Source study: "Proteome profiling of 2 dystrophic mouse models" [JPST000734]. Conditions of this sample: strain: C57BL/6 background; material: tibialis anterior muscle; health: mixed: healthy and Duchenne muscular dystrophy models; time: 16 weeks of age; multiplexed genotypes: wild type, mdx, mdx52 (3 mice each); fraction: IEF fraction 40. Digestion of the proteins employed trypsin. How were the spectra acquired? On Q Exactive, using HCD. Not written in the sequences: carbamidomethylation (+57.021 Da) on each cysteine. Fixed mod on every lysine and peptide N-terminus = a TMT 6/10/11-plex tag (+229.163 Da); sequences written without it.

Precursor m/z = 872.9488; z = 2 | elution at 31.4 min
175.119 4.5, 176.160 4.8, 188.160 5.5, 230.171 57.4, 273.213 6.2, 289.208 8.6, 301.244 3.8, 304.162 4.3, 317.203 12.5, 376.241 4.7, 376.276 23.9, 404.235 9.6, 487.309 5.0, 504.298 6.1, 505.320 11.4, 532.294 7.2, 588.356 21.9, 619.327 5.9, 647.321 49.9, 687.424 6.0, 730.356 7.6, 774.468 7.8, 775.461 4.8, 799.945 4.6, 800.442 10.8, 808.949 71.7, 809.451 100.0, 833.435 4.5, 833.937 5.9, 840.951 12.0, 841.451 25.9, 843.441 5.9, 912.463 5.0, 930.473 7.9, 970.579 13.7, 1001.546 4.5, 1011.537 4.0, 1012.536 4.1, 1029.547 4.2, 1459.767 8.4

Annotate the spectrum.
230.171 is tag ion | 289.208 is a1 | 317.203 is b1 | 376.241 is a2 | 376.276 is y1 | 404.235 is b2 | 487.309 is y2-H2O | 504.298 is a3 | 505.320 is y2 | 532.294 is b3 | 588.356 is y3-CH4SO | 619.327 is a4 | 647.321 is b4 | 687.424 is y4-CH4SO | 730.356 is b5-CH4SO | 840.951 is precursor-CH4SO++ | 843.441 is b6-CH4SO | 930.473 is b7-CH4SO | 1029.547 is b8-CH4SO

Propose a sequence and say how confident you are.
SSQDM(ox)LSVM(ox)EK
Chance of being right: 99%